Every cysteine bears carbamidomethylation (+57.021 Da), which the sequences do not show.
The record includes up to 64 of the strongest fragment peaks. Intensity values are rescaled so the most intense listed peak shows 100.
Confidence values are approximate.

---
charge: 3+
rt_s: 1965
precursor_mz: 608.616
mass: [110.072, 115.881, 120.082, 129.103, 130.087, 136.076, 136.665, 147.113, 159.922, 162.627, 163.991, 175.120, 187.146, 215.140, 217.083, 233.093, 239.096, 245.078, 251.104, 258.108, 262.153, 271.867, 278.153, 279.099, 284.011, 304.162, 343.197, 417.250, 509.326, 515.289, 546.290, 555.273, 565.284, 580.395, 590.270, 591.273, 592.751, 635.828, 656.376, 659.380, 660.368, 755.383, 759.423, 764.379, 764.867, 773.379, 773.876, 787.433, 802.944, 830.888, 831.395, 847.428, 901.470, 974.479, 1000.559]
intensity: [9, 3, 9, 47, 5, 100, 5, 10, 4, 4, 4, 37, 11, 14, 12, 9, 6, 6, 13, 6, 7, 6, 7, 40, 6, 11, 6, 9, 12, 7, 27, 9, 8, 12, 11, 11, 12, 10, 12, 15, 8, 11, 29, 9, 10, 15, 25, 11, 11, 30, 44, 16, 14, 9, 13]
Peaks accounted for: y1 = 175.12, y2 = 304.16, y3 = 417.25, y4 = 546.29, y5 = 659.38, y6 = 787.43, y7 = 901.47, y8^2+ = 515.29, y12^2+ = 773.38, y13^2+ = 830.89, b2 = 279.10, y10-NH3^2+ = 635.83, y12-H2O^2+ = 764.38, y12-NH3^2+ = 764.87, a2 = 251.10, internal DE-CO = 217.08, internal DE = 245.08, Y immonium = 136.08, y12^2+ isotope = 773.88, y13^2+ isotope = 831.40
Likeliest peptide: YDEEEEKNQLEIER [very strong]
Chemical formula: C76H118N20O32
Share of listed intensity explained: 55%
Protein: Spliceosome associated factor 3, U4/U6 recycling protein (SART3, Q15020)
Location: 87-100
Neutral mass: 1822.826 Da
Residues the ladder does not order: none

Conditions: Sample species: Homo sapiens. The spectra were recorded with HCD fragmentation.